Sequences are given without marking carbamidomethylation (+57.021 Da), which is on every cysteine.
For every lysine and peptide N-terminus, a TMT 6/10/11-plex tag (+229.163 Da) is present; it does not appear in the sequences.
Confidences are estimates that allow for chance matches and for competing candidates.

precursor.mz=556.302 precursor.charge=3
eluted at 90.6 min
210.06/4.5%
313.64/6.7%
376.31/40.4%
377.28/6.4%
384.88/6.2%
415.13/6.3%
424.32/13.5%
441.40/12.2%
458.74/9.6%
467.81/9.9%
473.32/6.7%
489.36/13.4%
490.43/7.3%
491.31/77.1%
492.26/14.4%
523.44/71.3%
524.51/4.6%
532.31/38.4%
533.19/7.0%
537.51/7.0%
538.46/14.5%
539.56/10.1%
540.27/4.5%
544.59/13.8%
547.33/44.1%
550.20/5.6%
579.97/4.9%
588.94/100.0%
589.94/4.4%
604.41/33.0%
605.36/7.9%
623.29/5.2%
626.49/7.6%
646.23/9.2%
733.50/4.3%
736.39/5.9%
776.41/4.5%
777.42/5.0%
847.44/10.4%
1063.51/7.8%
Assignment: GSVSSEASELDK (0.99)
Matched intensity: 71% | Bonds covered: 6 of 11 | Taxon: Homo sapiens | Order taken from the database: G1-E6
Peak annotations: 376.31 = y1 | 377.28 = y1 13C | 415.13 = b7-H2O++ | 424.32 = b7++ | 458.74 = b8-H2O++ | 467.81 = b8++ | 491.31 = y2 | 492.26 = y2 13C | 523.44 = b9-H2O++ | 532.31 = b9++ | 579.97 = b10-H2O++ | 588.94 = b10++ | 604.41 = y3 | 605.36 = y3 13C | 646.23 = b11++ | 733.50 = y4 | 776.41 = b6 | 847.44 = b7 | 1063.51 = b9

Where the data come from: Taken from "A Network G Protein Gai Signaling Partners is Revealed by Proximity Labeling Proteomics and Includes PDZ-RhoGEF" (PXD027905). The sample under study is from Homo sapiens. Digestion of the proteins employed trypsin. Instrument: Orbitrap Fusion; fragmentation: CID. Fragments were measured at unit resolution, so match them within 0.5 m/z.